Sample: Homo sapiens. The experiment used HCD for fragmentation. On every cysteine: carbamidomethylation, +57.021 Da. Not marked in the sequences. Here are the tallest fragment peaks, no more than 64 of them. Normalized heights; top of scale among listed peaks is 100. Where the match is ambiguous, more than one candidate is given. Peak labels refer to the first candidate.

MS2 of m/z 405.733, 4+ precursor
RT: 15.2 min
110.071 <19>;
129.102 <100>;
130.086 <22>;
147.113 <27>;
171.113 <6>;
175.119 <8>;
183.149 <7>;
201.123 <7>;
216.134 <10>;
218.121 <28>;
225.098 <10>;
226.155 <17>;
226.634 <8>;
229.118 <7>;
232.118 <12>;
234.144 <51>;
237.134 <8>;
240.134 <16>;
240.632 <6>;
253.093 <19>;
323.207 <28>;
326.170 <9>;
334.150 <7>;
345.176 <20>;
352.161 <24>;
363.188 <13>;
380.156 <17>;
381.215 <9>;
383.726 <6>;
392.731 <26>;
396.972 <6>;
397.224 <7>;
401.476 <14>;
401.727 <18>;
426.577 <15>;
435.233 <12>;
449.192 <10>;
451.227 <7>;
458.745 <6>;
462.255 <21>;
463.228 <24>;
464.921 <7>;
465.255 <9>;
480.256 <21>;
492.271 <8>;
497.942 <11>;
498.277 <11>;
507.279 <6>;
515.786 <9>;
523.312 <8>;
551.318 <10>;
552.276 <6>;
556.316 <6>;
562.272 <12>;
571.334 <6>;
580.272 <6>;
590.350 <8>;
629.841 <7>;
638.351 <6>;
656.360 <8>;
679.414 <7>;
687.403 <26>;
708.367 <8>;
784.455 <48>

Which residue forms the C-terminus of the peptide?
Lysine [K].

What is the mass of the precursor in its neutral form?
The calculation (m/z − 1.00728) × 4 returns 1618.903 Da.

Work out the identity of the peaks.
110.071 [immonium H] | 129.102 [y1-H2O] | 130.086 [y1-NH3] | 147.113 [y1] | 201.123 [internal VE-CO] | 216.134 [y2-H2O] | 225.098 [internal N(deam)H-CO] | 226.155 [internal KP] | 229.118 [internal VE] | 232.118 [b4-NH3++] | 234.144 [y2] | 237.134 [internal HV] | 240.632 [b4++] | 253.093 [internal N(deam)H] | 323.207 [internal KPP] | 326.170 [b3-NH3] | 345.176 [y3-H2O] | 352.161 [internal VN(deam)H] | 363.188 [y3] | 383.726 [y7-H2O++] | 392.731 [y7++] | 401.476 [precursor-NH3++++] | 401.727 [precursor-NH3++++ iso1] | 426.577 [y11+++] | 451.227 [internal VN(deam)HV] | 458.745 [b8-NH3++] | 462.255 [y4] | 463.228 [b4-NH3] | 464.921 [y12+++] | 465.255 [y12+++ iso1] | 480.256 [b4] | 497.942 [y13+++] | 498.277 [y13+++ iso1] | 507.279 [b9-NH3++] | 515.786 [b9++] | 551.318 [internal PPKVE] | 590.350 [y5] | 638.351 [internal PPKVES] | 687.403 [y6] | 708.367 [b6] | 784.455 [y7]

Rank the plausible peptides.
KVN(deam)HVEKPPKVESK (0.99)

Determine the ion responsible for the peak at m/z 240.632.
Ion: b4++. m/z: 240.632. Corresponds to the first 4 residues (KVNH), charge 2+.

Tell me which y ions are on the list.
y1, y2, y3, y4, y5, y6, y7, y11, y12 and y13.

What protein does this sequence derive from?
Microtubule-associated protein 1B (MAP1B, P46821), residues 570 to 583.

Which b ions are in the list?
b4, b6 and b9.